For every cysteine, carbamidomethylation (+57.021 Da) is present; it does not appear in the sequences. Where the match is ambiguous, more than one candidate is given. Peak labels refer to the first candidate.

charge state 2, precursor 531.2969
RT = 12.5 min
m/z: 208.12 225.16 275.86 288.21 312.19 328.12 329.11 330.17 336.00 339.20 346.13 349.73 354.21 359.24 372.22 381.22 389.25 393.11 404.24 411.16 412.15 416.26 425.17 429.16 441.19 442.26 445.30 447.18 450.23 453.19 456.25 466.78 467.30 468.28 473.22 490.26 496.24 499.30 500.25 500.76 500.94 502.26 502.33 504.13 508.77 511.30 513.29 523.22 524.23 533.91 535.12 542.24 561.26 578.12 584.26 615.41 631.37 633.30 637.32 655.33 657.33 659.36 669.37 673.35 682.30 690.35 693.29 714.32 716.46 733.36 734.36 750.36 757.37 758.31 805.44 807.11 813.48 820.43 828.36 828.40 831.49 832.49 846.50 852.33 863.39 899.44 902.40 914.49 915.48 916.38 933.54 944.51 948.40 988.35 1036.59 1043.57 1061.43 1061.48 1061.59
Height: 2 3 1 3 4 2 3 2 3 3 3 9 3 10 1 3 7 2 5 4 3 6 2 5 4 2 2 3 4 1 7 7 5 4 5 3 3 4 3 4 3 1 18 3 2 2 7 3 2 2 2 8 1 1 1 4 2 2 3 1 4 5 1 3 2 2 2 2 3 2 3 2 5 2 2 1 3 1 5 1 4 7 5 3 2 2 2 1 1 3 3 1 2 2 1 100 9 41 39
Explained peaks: 1061.59 (precursor); 502.33 (y4); 349.73 (y6-H2O++); 542.24 (b5-H2O); 389.25 (y3); 466.78 (y8++); 416.26 (y7++); 429.16 (b4-H2O); 831.49 (y7); 615.41 (y5); 716.46 (y6); 447.18 (b4); 673.35 (b6); 346.13 (b3); 813.48 (y7-H2O); 328.12 (b3-H2O); 915.48 (b8); 655.33 (b6-H2O); 372.22 (y3-NH3)
Top candidate: ETDTLLNKK - 99%
Chemical formula: C45H80N12O17
Calculated mass: 1060.5764 Da
Share of listed intensity explained: 26%
Cleavages seen: 7 of 8
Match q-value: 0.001
Observed mass: 1060.579 Da
Residues the ladder does not order: N7-K8

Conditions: The sample under study is from Chlamydomonas reinhardtii. Sample conditions: material: purified mitochondria; extract: immunoprecipitation eluate. The digesting enzyme was trypsin. Spectra from Q Exactive.